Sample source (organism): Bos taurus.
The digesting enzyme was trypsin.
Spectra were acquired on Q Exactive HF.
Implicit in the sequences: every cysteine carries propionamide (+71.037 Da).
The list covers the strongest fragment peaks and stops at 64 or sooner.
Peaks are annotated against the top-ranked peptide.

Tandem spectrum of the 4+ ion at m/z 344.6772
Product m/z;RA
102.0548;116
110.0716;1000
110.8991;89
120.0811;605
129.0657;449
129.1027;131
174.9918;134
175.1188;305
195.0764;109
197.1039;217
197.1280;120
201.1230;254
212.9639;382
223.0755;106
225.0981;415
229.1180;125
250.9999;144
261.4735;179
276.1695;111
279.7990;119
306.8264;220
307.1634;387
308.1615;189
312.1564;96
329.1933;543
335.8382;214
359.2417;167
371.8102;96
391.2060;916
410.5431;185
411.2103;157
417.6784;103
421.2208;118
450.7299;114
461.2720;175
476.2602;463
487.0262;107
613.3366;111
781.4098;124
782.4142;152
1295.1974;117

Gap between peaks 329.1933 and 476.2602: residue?
A residue mass of 147.0684, that of phenylalanine (F), matches the observed gap of 147.0669.

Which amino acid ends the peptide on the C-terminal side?
Arginine [R].

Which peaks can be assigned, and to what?
y1 175.1188
y3 329.1933
y4 476.2602
y5^2+ 307.1634
y7 781.4098
y7^2+ 391.2060
y8^3+ 306.8264
y9^3+ 335.8382
a1 102.0548
int. SH-28 197.1039
int. LS 201.1230
int. SH 225.0981
immonium H 110.0716
immonium F 120.0811

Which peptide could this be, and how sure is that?
EQLSHPAHFGPR, 0.99